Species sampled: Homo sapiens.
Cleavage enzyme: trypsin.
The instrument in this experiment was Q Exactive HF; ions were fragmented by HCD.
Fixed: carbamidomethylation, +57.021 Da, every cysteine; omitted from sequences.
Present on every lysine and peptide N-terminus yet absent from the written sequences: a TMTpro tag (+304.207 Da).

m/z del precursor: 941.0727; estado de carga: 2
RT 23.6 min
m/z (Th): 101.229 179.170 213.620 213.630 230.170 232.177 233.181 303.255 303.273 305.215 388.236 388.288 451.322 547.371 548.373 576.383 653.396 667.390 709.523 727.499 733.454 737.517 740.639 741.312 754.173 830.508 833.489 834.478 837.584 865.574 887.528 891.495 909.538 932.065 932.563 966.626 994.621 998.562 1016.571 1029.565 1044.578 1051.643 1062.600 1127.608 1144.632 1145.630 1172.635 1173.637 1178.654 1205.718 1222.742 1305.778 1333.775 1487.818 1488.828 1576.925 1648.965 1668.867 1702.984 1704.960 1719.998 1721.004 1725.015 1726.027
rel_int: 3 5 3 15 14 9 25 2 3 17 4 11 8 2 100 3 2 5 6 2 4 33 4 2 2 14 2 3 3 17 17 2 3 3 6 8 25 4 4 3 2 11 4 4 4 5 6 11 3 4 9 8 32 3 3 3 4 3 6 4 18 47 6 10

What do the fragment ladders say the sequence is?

From precursor m/z 941.0727 and charge 2+, the neutral mass comes to 1880.131 Da.

y ladder as read from the C-terminus, with water plus a proton (19.018) as the base:
y1 451.322: +432.304 = K(+304.21)
y2 548.373: +97.051 = P
y4 733.454: +185.081 = a gap that fits A + N, or G + Q (order open)
y5 830.508: +97.054 = P
y6 887.528: +57.020 = G
y7 1016.571: +129.043 = E
y8 1144.632: +128.061 = Q
Subtract the last y ion from the whole peptide (MH+): 736.51 = K(+304.21) with the terminal +304.21

From a start of one proton (1.007), the b ions read from the N-terminal end:
b1 737.517: +736.510 = K(+304.21) with the terminal +304.21
b2 865.574: +128.057 = Q
b3 994.621: +129.047 = E
b4 1051.643: +57.022 = G
b6 1205.718: +154.075 = a gap that fits G + P (order open)
b7 1333.775: +128.057 = Q
The gap from the last b ion to the whole peptide (MH+, less water) is 529.35, which corresponds to a gap that fits K(+304.21) + P (order open)

Joining the ladders at b 1205.718 and y 733.454: 57.03 = G

This spectrum was matched to KQEGPGQPK, which has a computed mass of 1880.130 Da.

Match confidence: 99%
Matched peaks: 305.215 is intact tag | 451.322 is y1 | 548.373 is y2 | 667.390 is b7²⁺ | 709.523 is a1 | 733.454 is y4 | 737.517 is b1 | 830.508 is y5 | 837.584 is a2 | 865.574 is b2 | 887.528 is y6 | 932.065 is precursor-H2O²⁺ | 932.563 is precursor-NH3²⁺ | 966.626 is a3 | 994.621 is b3 | 998.562 is y7-H2O | 1016.571 is y7 | 1051.643 is b4 | 1127.608 is y8-NH3 | 1144.632 is y8 | 1145.630 is y8 isotope | 1205.718 is b6 | 1305.778 is a7 | 1333.775 is b7